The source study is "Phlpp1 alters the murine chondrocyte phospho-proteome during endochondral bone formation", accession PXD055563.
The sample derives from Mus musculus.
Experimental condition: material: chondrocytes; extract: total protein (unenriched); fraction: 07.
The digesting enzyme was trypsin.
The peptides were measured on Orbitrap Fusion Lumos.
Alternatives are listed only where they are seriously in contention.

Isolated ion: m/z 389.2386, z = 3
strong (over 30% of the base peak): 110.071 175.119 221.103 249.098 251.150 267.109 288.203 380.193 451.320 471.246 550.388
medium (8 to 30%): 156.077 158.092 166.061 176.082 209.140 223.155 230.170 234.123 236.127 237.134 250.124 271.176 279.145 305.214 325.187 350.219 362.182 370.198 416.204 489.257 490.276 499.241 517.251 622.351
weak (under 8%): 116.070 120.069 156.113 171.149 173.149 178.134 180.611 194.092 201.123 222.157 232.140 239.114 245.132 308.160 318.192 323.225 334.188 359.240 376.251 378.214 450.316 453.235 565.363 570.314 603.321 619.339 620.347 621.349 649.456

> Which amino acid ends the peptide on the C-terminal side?
Lysine, i.e. K.

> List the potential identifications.
#1 EHLHVVK(tmtpro) 0.98

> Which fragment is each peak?
110.071 [imm H], 239.114 [a2+], 249.098 [b2-H2O+], 250.124 [b4-H2O++], 267.109 [b2+], 305.214 [intact tag], 350.219 [LHV internal], 362.182 [b3-H2O+], 380.193 [b3+], 451.320 [y1+], 489.257 [a4+], 499.241 [b4-H2O+], 517.251 [b4+], 550.388 [y2+], 649.456 [y3+]

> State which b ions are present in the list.
b2, b3 and b4.